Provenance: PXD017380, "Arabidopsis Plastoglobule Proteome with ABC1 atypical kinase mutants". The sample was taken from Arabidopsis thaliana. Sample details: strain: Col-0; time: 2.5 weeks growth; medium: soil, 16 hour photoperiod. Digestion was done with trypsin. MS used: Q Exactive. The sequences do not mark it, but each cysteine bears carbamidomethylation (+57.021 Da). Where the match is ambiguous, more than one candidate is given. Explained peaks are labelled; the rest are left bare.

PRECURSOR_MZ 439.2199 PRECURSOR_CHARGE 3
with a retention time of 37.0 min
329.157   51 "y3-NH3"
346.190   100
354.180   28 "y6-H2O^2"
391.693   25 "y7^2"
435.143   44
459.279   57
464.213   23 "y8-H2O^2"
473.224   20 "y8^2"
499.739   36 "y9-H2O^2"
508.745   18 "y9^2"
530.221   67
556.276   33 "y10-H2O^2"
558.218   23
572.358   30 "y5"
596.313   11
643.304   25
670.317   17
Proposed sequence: WLAYGEIINGR and an aluminium ion in place of three protons (+23.958 Da), position not fixed by the fragments 40%; anything else 60%
Measured neutral mass: 1314.638 Da